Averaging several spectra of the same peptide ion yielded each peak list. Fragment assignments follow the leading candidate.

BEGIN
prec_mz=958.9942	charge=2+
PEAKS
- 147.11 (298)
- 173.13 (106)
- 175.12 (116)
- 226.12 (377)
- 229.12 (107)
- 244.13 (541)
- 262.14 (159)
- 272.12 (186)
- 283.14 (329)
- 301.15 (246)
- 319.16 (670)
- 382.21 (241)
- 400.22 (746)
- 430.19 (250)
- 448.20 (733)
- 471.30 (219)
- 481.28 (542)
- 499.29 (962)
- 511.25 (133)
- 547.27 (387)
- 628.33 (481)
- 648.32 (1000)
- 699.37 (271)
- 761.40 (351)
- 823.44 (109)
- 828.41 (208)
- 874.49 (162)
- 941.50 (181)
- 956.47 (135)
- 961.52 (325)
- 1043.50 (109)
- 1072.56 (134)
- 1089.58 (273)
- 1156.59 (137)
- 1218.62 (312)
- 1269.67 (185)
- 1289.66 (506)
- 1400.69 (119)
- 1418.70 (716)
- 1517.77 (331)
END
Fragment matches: 147.11 is y_1 | 229.12 is VE internal | 244.13 is a_3 | 262.14 is y_2 | 272.12 is b_3 | 301.15 is y_3-H2O | 319.16 is y_3 | 382.21 is b_4-H2O | 400.22 is b_4 | 430.19 is y_4-H2O | 448.20 is y_4 | 471.30 is a_5 | 499.29 is b_5 | 547.27 is y_5 | 628.33 is b_6 | 648.32 is y_6 | 699.37 is b_7 | 761.40 is y_7 | 823.44 is y_15++ | 828.41 is b_8 | 874.49 is y_8 | 956.47 is b_9 | 961.52 is y_9 | 1043.50 is b_10 | 1072.56 is y_10-NH3 | 1089.58 is y_10 | 1156.59 is b_11 | 1218.62 is y_11 | 1269.67 is b_12 | 1289.66 is y_12 | 1400.69 is y_13-H2O | 1418.70 is y_13 | 1517.77 is y_14
Ranking: {"VGDKVEAEQSLITVEGDK": "very high"}
Mods: none | Elemental formula: C81H137N21O32 | Bond coverage: 15 of 17 | From protein: Dihydrolipoyllysine-residue acetyltransferase component of pyruvate dehydrogenase complex (aceF, P06959) | Taxon: Escherichia coli

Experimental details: The sample material stems from Escherichia coli. Fragmentation type: HCD.